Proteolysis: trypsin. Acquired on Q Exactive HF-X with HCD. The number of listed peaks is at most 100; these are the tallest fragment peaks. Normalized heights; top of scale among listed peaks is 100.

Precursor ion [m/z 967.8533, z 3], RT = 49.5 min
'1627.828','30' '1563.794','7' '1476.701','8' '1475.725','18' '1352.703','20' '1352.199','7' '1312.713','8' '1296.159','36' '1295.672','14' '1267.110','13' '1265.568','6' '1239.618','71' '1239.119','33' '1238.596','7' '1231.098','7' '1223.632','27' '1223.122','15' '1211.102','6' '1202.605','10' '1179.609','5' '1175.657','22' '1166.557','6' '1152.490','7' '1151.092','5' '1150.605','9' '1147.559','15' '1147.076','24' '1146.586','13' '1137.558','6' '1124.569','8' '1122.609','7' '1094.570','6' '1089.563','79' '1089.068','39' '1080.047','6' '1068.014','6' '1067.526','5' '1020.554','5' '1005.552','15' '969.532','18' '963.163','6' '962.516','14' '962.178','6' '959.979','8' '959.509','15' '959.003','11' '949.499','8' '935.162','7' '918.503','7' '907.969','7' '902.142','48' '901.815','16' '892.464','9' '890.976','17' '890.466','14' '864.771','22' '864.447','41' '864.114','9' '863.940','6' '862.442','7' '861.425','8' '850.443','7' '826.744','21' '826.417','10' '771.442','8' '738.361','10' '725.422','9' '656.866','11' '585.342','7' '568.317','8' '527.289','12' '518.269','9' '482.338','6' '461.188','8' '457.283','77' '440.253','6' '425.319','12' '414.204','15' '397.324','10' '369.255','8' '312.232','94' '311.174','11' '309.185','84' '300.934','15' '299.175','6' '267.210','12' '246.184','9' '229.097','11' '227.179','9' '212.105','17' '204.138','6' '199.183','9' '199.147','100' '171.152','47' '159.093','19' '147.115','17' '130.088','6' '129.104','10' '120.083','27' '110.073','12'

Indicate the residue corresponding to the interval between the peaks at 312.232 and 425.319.
It works out to 113.087, which fits leucine or isoleucine (L/I) (residue mass 113.084).

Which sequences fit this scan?
VVILGQDPYHGPNQAHGLSFSVQPNVK
P(correct): 0.99

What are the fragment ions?
110.073 -> imm(H), 120.083 -> imm(F), 129.104 -> y1-H2O, 130.088 -> y1-NH3, 147.115 -> y1, 171.152 -> a2, 199.147 -> b2, 199.183 -> internal-IL-CO, 212.105 -> internal-PN, 227.179 -> internal-IL, 246.184 -> y2, 299.175 -> internal-LGQ, 311.174 -> internal-PNV, 312.232 -> b3, 397.324 -> a4, 414.204 -> internal-LGQD, 425.319 -> b4, 440.253 -> y4-NH3, 457.283 -> y4, 482.338 -> b5, 568.317 -> y5-NH3, 585.342 -> y5, 656.866 -> y12++, 725.422 -> b7, 771.442 -> y7, 863.940 -> b16++, 864.114 -> y24+++, 890.466 -> y17++, 890.976 -> y17++ isotope, 892.464 -> b17++, 918.503 -> y8, 959.003 -> y18++, 959.509 -> y18++ isotope, 962.178 -> p-NH3+++, 962.516 -> p-NH3+++ isotope, 1005.552 -> y9, 1080.047 -> y20-H2O++, 1089.068 -> y20++, 1089.563 -> y20++ isotope, 1122.609 -> b10, 1137.558 -> y21-H2O++, 1146.586 -> y21++, 1150.605 -> b22-NH3++, 1175.657 -> y11, 1179.609 -> b11, 1223.122 -> b23++, 1223.632 -> b23++ isotope, 1239.119 -> y23++, 1239.618 -> y23++ isotope, 1295.672 -> y12-NH3, 1312.713 -> y12, 1352.199 -> y25++, 1352.703 -> y25++ isotope